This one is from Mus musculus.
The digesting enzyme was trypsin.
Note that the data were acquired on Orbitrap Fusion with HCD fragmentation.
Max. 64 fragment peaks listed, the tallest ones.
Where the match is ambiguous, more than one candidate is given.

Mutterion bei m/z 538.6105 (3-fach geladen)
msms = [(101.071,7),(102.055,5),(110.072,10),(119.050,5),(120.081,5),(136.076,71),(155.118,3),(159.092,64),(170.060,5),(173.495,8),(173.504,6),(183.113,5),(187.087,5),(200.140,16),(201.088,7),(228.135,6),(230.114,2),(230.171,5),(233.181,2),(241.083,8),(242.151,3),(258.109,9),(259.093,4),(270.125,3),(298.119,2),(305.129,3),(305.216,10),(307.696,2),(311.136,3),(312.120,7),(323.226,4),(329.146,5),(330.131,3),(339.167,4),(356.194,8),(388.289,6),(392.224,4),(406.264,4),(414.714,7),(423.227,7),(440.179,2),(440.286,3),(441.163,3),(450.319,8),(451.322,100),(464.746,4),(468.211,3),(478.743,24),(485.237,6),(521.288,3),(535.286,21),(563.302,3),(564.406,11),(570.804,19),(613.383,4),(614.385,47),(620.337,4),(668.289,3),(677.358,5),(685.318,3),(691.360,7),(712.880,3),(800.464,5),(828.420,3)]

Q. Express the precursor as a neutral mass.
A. Take the m/z, subtract 1.00728, multiply what remains by 3, and you get 1612.810 Da.

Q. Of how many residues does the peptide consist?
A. A total of 10 residues.

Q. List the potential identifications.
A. NLQEAEEWYK[+304.2071]
Confidence: 0.99

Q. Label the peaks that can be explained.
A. imm. Q (101.071), imm. E (102.055), imm. Y (136.076), imm. W (159.092), a2 (200.140), internal EA (201.088), b2 (228.135), internal QE-CO (230.114), internal EE-H2O (241.083), internal LQ (242.151), internal QE (258.109), internal EE (259.093), whole tag (305.216), y2²⁺ (307.696), internal QEA-H2O (311.136), internal EAE-H2O (312.120), internal QEA (329.146), internal EAE (330.131), b3-NH3 (339.167), b3 (356.194), y3-NH3²⁺ (392.224), y1 (451.322), b4-NH3 (468.211), b4 (485.237), y2 (614.385), b6-NH3 (668.289), b6 (685.318), y3 (800.464)

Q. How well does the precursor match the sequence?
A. A theoretical m/z of 538.6092 puts the error at +2.4 ppm.

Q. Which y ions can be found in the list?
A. y1, y2 and y3.

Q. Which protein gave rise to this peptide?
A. Vimentin (Vim, P20152), residues 283 to 292 (shared; other genes: 1).

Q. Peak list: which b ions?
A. b2, b3, b4 and b6.